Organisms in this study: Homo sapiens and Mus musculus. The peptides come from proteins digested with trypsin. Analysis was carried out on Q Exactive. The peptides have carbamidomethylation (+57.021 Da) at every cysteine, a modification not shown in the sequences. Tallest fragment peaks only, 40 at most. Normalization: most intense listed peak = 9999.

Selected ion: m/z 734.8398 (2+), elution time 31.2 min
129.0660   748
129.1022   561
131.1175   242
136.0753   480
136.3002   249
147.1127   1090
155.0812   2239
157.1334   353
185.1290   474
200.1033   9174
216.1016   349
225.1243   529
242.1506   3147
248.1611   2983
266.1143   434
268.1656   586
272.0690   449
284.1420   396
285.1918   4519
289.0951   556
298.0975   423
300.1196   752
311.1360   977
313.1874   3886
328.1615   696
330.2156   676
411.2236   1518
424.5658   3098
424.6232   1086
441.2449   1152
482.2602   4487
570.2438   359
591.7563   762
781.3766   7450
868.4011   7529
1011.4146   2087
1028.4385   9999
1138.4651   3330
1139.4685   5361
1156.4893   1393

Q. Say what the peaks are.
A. 147.11 = y1, 248.16 = y2, 411.22 = y3, 482.26 = y4, 781.38 = y7, 868.40 = y8, 1028.44 = y9, 1156.49 = y10, 129.07 = b2, 200.10 = b3, 313.19 = b4, 441.24 = b5, 129.10 = y1-18, 1011.41 = y9-17, 1139.47 = y10-17, 570.24 = y10-17(2+), 285.19 = a4, 157.13 = internal-AL-28, 185.13 = internal-AL, 242.15 = internal-LQ, 289.10 = internal-QC, 300.12 = internal-PSD, 136.08 = immonium Y

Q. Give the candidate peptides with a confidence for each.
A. AGALQCSPSDAYTK (0.99)

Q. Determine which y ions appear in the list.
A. y1, y2, y3, y4, y7, y8, y9 and y10.

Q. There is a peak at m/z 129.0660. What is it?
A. m/z 129.0660 is labelled b2, which refers to the first 2 residues (AG), charge 1+.

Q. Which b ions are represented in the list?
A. b2, b3, b4 and b5.